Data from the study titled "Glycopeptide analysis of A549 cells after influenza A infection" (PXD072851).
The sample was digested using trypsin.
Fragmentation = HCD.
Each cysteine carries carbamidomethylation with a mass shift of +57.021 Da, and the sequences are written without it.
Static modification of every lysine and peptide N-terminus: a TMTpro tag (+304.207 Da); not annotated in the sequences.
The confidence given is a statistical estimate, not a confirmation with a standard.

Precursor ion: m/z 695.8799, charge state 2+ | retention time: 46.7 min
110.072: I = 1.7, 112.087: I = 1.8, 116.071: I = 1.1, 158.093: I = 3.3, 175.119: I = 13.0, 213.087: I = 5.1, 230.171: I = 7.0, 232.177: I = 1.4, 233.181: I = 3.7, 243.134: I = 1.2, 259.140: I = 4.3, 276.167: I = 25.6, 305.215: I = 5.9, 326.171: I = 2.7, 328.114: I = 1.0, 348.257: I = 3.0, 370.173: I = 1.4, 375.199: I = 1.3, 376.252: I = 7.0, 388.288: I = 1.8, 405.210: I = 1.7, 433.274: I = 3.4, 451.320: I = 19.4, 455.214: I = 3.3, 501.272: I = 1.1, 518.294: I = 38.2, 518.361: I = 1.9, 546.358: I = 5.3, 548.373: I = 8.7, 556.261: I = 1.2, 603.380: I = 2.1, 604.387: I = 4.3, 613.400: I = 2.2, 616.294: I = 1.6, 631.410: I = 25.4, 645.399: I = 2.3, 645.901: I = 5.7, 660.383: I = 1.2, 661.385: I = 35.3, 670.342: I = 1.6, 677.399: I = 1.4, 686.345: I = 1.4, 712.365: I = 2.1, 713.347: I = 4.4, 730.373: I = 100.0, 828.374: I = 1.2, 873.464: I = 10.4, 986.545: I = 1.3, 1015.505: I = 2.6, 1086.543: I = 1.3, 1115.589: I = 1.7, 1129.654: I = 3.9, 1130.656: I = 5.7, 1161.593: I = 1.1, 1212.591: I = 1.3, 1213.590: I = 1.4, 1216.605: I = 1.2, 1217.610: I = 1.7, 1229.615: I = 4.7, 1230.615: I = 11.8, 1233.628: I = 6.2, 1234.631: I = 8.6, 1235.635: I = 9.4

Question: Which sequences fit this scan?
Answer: AGLDPDLETR
Assignment confidence: 0.99
Competing matches: none

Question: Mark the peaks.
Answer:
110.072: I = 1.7 [?], 112.087: I = 1.8 [imm. R-NH3], 116.071: I = 1.1 [?], 158.093: I = 3.3 [y(1)-NH3], 175.119: I = 13.0 [y(1)], 213.087: I = 5.1 [int. DP], 230.171: I = 7.0 [?], 232.177: I = 1.4 [?], 233.181: I = 3.7 [?], 243.134: I = 1.2 [int. LE], 259.140: I = 4.3 [y(2)-NH3], 276.167: I = 25.6 [y(2)], 305.215: I = 5.9 [whole tag], 326.171: I = 2.7 [int. LDP], 328.114: I = 1.0 [int. DPD], 348.257: I = 3.0 [a(1)], 370.173: I = 1.4 [?], 375.199: I = 1.3 [?], 376.252: I = 7.0 [b(1)], 388.288: I = 1.8 [?], 405.210: I = 1.7 [y(3)], 433.274: I = 3.4 [b(2)], 451.320: I = 19.4 [?], 455.214: I = 3.3 [int. PDLE], 501.272: I = 1.1 [y(4)-NH3], 518.294: I = 38.2 [y(4)], 518.361: I = 1.9 [a(3)], 546.358: I = 5.3 [b(3)], 548.373: I = 8.7 [?], 556.261: I = 1.2 [int. PDLET], 603.380: I = 2.1 [?], 604.387: I = 4.3 [?], 613.400: I = 2.2 [?], 616.294: I = 1.6 [y(5)-NH3], 631.410: I = 25.4 [?], 645.399: I = 2.3 [?], 645.901: I = 5.7 [?], 660.383: I = 1.2 [?], 661.385: I = 35.3 [b(4)], 670.342: I = 1.6 [?], 677.399: I = 1.4 [?], 686.345: I = 1.4 [?], 712.365: I = 2.1 [y(6)-H2O], 713.347: I = 4.4 [y(6)-NH3], 730.373: I = 100.0 [y(6)], 828.374: I = 1.2 [y(7)-NH3], 873.464: I = 10.4 [b(6)], 986.545: I = 1.3 [b(7)], 1015.505: I = 2.6 [y(9)], 1086.543: I = 1.3 [?], 1115.589: I = 1.7 [b(8)], 1129.654: I = 3.9 [?], 1130.656: I = 5.7 [?], 1161.593: I = 1.1 [?], 1212.591: I = 1.3 [?], 1213.590: I = 1.4 [?], 1216.605: I = 1.2 [?], 1217.610: I = 1.7 [?], 1229.615: I = 4.7 [?], 1230.615: I = 11.8 [?], 1233.628: I = 6.2 [?], 1234.631: I = 8.6 [?], 1235.635: I = 9.4 [?]

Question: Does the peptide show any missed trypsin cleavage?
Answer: No site was missed.